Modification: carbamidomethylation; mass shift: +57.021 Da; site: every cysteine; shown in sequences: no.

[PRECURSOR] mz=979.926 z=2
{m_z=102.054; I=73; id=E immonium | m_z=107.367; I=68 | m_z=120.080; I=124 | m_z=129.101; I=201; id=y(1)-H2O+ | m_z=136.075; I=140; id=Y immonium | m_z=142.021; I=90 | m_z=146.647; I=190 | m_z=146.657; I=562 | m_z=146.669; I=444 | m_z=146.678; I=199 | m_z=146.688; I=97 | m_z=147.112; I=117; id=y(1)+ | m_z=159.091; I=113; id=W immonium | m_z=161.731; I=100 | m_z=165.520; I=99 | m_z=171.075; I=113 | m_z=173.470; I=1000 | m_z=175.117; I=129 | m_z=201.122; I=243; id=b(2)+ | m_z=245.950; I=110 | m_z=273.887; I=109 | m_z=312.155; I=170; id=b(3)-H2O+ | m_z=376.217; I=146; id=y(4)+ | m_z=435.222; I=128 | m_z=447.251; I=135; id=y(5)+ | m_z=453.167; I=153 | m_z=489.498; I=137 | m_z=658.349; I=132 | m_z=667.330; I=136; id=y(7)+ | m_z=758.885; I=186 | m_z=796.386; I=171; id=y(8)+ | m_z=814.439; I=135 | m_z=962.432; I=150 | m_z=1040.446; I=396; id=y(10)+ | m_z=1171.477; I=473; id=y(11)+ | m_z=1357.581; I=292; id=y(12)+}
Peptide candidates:
1. LSEASNWMDEEGYAAGTK: secure
Bonds covered: 9 of 17; Measured neutral mass: 1957.837 Da

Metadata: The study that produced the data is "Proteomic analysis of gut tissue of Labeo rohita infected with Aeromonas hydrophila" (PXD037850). The sample was obtained from Labeo rohita. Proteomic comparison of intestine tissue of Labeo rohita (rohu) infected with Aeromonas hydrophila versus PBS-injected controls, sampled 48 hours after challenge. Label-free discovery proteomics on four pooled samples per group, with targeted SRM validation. Conditions of this sample: material: intestine tissue; treatment: vehicle (PBS injection); time: 48 hours post infection. Digestion was done with trypsin. Spectra were acquired by HCD fragmentation; the instrument was Orbitrap Fusion.